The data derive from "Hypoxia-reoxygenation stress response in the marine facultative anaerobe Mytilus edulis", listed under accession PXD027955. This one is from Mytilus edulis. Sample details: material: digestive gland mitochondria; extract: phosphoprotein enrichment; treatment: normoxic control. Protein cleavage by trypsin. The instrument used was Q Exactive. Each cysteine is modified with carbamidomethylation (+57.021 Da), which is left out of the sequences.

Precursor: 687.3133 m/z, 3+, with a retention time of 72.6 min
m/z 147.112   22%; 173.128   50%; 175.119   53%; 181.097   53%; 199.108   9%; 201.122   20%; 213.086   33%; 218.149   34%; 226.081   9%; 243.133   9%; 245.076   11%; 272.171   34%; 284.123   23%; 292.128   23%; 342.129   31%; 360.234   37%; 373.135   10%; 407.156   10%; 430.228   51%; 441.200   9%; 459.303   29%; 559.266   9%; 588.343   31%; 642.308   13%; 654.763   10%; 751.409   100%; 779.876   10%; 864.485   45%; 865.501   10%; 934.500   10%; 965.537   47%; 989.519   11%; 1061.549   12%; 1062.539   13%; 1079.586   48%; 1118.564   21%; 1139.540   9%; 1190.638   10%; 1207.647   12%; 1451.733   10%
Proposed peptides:
1. YQDAMDEQNTLYEVGKR | 90%
Modified residues: none
Monoisotopic mass: 2058.9317 Da
Mass error: -6.6 ppm
Protein's organism: Mytilus edulis
Precursor neutral mass: 2058.918 Da
Assigned peaks: 175.119 y1; 245.076 internal-DE; 292.128 b2; 360.234 y3; 373.135 internal-DEQ; 407.156 b3; 459.303 y4; 588.343 y5; 751.409 y6; 864.485 y7; 965.537 y8; 1062.539 y9-NH3; 1079.586 y9; 1190.638 y10-NH3; 1207.647 y10; 1451.733 y12